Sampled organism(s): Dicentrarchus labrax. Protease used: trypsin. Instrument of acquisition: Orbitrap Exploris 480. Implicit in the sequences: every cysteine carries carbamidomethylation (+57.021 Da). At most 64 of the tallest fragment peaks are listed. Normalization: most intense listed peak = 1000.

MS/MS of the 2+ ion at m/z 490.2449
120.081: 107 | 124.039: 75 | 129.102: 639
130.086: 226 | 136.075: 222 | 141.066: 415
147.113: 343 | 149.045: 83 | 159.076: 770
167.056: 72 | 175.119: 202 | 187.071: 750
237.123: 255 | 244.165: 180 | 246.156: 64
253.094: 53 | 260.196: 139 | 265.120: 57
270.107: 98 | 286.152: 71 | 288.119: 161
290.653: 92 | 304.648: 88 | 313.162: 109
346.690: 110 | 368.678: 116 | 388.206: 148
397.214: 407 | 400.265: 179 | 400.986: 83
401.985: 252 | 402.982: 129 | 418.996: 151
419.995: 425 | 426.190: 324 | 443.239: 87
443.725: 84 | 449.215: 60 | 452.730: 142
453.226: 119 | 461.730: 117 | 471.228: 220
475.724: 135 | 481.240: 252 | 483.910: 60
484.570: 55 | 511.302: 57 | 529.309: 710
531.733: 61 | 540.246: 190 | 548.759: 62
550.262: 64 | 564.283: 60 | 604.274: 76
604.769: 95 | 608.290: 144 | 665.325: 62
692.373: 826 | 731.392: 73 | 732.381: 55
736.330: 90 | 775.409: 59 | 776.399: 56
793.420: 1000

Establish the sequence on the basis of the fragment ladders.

At charge 2+, a precursor m/z of 490.2449 gives a neutral mass of 978.475 Da.

y ladder (C-terminus first), start = water + proton (19.018):
y1 147.113: +128.095 = K
y2 244.165: +97.052 = P
y3 400.265: +156.100 = R
y4 529.309: +129.044 = E
y5 692.373: +163.064 = Y
y6 793.420: +101.047 = T
Spacing between the final y ion and MH+: 186.06 = possibly W, or A + D, or E + G (order not shown)

b-ion ladder, read starting at the N-terminus, from a single proton (1.007):
b ion 187.071: +186.064 = possibly W, or A + D, or E + G (order not shown)
b ion 288.119: +101.048 = T
b ion 736.330: +448.211 = residues left unassigned
Step from the last b ion to MH+ less water: 225.14 = possibly K + P (order not shown)

From these steps alone: [gap 186.064]TYERPK.

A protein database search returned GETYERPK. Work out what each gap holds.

186.064 = GE (calculated 186.064)
The whole peptide comes to 978.477 Da, against 978.475 measured.

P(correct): 99%
Ions assigned: 129.10 = y1-H2O, 130.09 = y1-NH3, 136.08 = immonium Y, 147.11 = y1, 159.08 = a2, 187.07 = b2, 237.12 = internal TY-CO, 244.17 = y2, 265.12 = internal TY, 270.11 = b3-H2O, 286.15 = internal ER, 288.12 = b3, 346.69 = y5²⁺, 388.21 = y6-H2O²⁺, 397.21 = y6²⁺, 400.27 = y3, 449.22 = internal YER, 452.73 = y7-H2O²⁺, 453.23 = y7-NH3²⁺, 461.73 = y7²⁺, 481.24 = prec-H2O²⁺, 511.30 = y4-H2O, 529.31 = y4, 550.26 = internal TYER, 692.37 = y5, 736.33 = b6, 775.41 = y6-H2O, 776.40 = y6-NH3, 793.42 = y6